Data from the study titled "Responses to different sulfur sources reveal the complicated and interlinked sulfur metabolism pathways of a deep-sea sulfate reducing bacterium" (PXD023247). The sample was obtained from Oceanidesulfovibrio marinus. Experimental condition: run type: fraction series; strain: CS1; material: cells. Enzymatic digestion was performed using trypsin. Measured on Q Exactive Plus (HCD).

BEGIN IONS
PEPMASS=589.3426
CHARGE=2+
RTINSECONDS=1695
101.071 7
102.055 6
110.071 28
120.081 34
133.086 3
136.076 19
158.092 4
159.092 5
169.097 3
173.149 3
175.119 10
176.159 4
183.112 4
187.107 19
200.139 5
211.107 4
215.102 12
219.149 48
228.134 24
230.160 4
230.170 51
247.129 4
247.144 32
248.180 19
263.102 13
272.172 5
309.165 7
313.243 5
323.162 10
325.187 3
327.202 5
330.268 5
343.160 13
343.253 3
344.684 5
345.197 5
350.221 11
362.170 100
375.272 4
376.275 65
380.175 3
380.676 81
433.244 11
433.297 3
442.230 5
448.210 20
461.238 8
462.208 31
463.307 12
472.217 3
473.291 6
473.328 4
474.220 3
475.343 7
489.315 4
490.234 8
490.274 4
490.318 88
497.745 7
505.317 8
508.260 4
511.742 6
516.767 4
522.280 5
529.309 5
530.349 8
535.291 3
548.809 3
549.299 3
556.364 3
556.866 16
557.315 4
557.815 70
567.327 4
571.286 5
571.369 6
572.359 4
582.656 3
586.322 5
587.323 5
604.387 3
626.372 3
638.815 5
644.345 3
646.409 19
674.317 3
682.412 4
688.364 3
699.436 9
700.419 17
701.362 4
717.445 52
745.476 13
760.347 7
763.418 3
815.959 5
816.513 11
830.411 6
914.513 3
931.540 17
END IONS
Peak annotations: {"y1 +K(+229.16)": 376.275, "y2 +N": 490.318, "y4 +QV": 717.445, "y5 +V": 816.513, "y6 +D": 931.540, "b2 +VF": 247.144, "b3 +D": 362.170, "b4 +V": 461.238, "b6 +QV": 688.364, "y2-NH3": 473.291, "y3-NH3": 572.359, "y4-H2O": 699.436, "y4-NH3": 700.419, "y6-NH3": 914.513, "b5-H2O": 571.286, "a2": 219.149, "a4": 433.244, "internal VQV": 327.202, "internal DVQ": 343.160, "internal DVQV": 442.230, "imm Q": 101.071, "imm F": 120.081, "tag ion": 230.170}
Peptide call: VFDVQVNK(+229.16)
Assignment confidence: highly likely, 95%
Other contenders: nothing close
Modifications: a TMT 6/10/11-plex tag on K8 | Theoretical neutral mass: 1176.6706 Da | Intensity explained: 46% | Cleavages seen: 5 of 7 | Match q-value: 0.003 | Neutral mass: 1176.671 Da | Stretches of unproven order: V1-F2, Q5-V6